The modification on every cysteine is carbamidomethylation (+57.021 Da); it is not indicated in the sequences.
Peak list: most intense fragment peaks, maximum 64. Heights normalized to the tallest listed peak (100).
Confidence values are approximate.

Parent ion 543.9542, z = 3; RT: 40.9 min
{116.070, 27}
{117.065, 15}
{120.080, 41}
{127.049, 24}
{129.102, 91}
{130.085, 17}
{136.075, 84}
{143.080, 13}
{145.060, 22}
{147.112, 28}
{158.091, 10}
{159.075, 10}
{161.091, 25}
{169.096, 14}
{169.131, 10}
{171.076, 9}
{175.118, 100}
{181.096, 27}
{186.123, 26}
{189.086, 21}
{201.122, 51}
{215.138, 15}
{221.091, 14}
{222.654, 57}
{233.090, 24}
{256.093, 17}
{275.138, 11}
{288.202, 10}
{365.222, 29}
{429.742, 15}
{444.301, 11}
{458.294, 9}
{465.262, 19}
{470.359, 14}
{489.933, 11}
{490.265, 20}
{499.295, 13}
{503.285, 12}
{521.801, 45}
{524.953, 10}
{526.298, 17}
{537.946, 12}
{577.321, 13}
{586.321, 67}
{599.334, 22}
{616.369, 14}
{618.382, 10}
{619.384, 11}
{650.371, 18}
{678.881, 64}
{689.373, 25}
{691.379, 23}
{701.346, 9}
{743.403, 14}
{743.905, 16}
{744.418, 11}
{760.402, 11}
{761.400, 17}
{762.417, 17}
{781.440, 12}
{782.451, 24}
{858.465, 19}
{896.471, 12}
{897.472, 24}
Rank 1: GSEGKELAEIGDLRR (almost certain)
Mods: none
Chemical formula: C67H116N22O25
Calculated mass: 1628.8482 Da
Error: -4.6 ppm
Explained intensity: 41%
Cleavages seen: 10 of 14
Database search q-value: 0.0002
Organism: Nitrospira moscoviensis
Order not fixed by the main ion series: G1-S2, I10-D12, L13-R14
Ions assigned: 117.065 (a2); 127.049 (b2-18); 145.060 (b2); 158.091 (y1-17); 175.118 (y1); 222.654 (y3^2); 256.093 (b3-18); 365.222 (y6^2); 429.742 (y7^2); 444.301 (y3); 465.262 (y8^2); 521.801 (y9^2); 537.946 (p-18^3); 577.321 (y10-18^2); 586.321 (y10^2); 599.334 (y5-17); 650.371 (y11^2); 678.881 (y12^2); 701.346 (b7); 743.403 (y13^2); 743.905 (y13^2 M+1); 858.465 (y7)

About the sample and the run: The material is from Nitrospira moscoviensis. The sample: run type: fraction series; strain: M-1; genome: NZ_CP011801.1; material: cells; medium: NOB mineral salts medium with nitrite; setting: membrane bioreactor, steady state; extract: soluble protein fraction, high pH reversed-phase fractionated; fraction: high pH fraction 3. enzyme=trypsin. Run on Q Exactive.